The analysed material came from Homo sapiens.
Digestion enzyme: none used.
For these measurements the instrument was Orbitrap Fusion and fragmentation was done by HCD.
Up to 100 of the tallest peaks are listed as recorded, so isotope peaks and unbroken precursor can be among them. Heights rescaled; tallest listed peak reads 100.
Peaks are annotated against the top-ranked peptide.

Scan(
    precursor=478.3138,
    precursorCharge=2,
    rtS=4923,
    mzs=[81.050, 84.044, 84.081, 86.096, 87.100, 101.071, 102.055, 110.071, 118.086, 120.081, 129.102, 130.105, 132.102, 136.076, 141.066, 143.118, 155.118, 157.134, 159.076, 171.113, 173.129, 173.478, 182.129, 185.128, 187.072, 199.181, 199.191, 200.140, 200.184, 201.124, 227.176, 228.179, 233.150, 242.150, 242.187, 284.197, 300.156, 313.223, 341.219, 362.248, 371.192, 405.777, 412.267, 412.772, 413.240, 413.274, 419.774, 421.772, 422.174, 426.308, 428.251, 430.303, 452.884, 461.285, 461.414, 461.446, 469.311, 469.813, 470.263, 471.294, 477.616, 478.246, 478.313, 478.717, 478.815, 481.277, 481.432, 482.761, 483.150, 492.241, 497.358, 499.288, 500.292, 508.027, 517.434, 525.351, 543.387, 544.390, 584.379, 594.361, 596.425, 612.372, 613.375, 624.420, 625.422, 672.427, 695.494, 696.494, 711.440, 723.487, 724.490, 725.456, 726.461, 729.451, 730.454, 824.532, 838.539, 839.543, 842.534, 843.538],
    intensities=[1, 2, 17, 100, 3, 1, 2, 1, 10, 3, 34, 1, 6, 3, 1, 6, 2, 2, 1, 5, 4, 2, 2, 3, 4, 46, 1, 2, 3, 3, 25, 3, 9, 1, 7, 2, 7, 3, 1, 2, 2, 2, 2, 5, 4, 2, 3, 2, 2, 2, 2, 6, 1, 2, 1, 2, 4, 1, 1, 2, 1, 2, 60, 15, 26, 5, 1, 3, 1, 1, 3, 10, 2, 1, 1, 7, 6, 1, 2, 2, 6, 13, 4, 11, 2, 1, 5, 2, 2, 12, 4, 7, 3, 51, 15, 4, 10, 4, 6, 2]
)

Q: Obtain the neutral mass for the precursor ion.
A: 954.613 Da, which is the difference m/z − 1.00728 multiplied by 2.

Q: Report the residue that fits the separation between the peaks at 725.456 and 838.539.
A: Gap of 113.083 observed, consistent with residue mass 113.084 for leucine or isoleucine (L/I).

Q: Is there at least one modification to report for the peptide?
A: No, none.

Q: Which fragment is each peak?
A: 118.086 -> y1 +V, 430.303 -> y4 +KAL, 543.387 -> y5 +L, 672.427 -> y6 +E, 729.451 -> y7 +G, 842.534 -> y8 +L, 421.772 -> y8^2, 227.176 -> b2 +LL, 284.197 -> b3 +G, 413.240 -> b4 +E, 725.456 -> b7 +LKA, 838.539 -> b8 +L, 419.774 -> b8^2, 711.440 -> y7-18, 824.532 -> y8-18, 199.181 -> a2, 469.311 -> precursor-18^2, 478.313 -> precursor^2, 143.118 -> int(LG-28), 157.134 -> int(AL-28), 159.076 -> int(GE-28), 171.113 -> int(LG), 185.128 -> int(AL), 187.072 -> int(GE), 200.140 -> int(KA), 242.187 -> int(LK), 300.156 -> int(LGE), 313.223 -> int(LKA), 426.308 -> int(LKAL), 428.251 -> int(GELK), 84.044 -> imm E-18, 84.081 -> imm K-17, 86.096 -> imm L/I, 102.055 -> imm E, 87.100 -> imm L/I isotope, 200.184 -> a2 isotope, 228.179 -> b2 isotope, 469.813 -> precursor-18^2 isotope, 478.815 -> precursor^2 isotope, 544.390 -> y5 isotope, 726.461 -> b7 isotope, 730.454 -> y7 isotope, 839.543 -> b8 isotope, 843.538 -> y8 isotope

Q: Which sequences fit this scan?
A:
  LLGELKALV (prob. 99%)

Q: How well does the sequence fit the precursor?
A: The theoretical m/z is 478.3130, which gives an error of +1.8 ppm.

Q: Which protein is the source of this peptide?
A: Coiled-coil domain-containing protein 14 (CCDC14, Q49A88), residues 437 to 445.